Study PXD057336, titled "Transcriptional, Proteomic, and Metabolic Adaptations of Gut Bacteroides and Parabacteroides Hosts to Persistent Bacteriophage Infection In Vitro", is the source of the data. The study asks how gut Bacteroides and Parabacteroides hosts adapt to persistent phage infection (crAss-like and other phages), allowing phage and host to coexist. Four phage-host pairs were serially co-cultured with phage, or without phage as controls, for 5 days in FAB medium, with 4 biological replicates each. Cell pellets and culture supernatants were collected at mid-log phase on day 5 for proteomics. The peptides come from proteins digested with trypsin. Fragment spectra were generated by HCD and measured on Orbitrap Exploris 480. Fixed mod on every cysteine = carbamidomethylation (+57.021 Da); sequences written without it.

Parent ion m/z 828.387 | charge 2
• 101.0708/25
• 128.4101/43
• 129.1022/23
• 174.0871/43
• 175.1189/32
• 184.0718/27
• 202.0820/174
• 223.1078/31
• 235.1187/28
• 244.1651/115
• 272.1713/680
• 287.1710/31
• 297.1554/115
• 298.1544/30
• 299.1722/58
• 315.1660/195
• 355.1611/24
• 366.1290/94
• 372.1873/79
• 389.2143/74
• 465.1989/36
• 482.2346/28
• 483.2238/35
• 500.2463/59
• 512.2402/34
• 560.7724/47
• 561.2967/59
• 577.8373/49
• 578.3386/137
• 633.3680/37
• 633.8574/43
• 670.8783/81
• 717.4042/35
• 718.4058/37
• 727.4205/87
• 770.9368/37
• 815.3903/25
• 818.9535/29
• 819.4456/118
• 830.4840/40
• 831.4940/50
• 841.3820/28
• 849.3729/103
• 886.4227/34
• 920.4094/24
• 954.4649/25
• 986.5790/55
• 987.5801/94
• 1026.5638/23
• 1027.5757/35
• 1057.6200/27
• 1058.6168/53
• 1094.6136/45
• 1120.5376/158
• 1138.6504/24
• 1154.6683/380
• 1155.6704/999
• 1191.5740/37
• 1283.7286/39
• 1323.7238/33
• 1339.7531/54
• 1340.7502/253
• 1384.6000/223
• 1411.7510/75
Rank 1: SYDVAPHALAEDDPR
Confidence in the match: confident
Modified residues: none
Monoisotopic mass: 1654.7587 Da
Matched intensity: 25%
Peak identities: 175.1189 y1; 272.1713 y2; 815.3903 y7; 886.4227 y8; 512.2402 y9^2; 1120.5376 y10; 560.7724 y10^2; 1191.5740 y11; 366.1290 b3; 465.1989 b4; 841.3820 b8; 954.4649 b9; 1384.6000 b13; 223.1078 a2
Apparently also in the isolation window: NSIGQPAGVIRPGYPK [z=2] - 202.0820 b2; 244.1651 y2; 315.1660 b3; 372.1873 b4; 500.2463 b5; 717.4042 y6; 830.4840 y7; 986.5790 y9; 1057.6200 y10; 1154.6683 y11; 1339.7531 y13